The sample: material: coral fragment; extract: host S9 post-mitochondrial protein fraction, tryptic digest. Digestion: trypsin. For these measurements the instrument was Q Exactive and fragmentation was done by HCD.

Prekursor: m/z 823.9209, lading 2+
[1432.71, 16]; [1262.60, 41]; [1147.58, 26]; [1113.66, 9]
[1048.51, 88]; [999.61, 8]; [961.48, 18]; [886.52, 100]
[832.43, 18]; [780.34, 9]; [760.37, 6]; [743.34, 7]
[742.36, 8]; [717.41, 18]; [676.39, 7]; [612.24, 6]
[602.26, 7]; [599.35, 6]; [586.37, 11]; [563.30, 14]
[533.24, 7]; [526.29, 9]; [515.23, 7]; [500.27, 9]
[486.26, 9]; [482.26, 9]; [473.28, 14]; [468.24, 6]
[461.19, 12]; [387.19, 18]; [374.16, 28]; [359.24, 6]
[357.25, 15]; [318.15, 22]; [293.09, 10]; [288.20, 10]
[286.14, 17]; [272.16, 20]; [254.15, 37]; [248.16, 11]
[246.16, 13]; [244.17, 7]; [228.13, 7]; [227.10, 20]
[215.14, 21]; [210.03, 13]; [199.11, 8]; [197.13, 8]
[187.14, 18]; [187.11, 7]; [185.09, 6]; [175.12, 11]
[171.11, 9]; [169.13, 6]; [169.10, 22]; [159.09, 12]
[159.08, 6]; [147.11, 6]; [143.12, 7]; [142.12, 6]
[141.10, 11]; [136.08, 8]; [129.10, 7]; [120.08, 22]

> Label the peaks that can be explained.
175.12 → y1 +R
246.16 → y2 +A
359.24 → y3 +I
473.28 → y4 +N
586.37 → y5 +L
717.41 → y6 +M
832.43 → y7 +D
961.48 → y8 +E
1048.51 → y9 +S
1147.58 → y10 +V
1262.60 → y11 +D
1432.71 → y13 +GL
215.14 → b2 +LT
272.16 → b3 +G
500.27 → b5 +LD
599.35 → b6 +V
197.13 → b2-H2O
254.15 → b3-H2O
482.26 → b5-H2O
187.14 → a2
244.17 → a3
143.12 → int. GL-CO
159.08 → int. TG
169.10 → int. VS-H2O
171.11 → int. GL
187.11 → int. VS
228.13 → int. LN
286.14 → int. GLD
387.19 → int. TGLD

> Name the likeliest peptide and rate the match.
1. LTGLDVSEDMLNIAR (prob. 90%)

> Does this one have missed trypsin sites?
Zero.

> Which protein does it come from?
Methyltransferase domain-containing protein (PLOB_00024212, A0ABN8NQ33), residues 103 to 117; it is shared, with other genes numbering 2.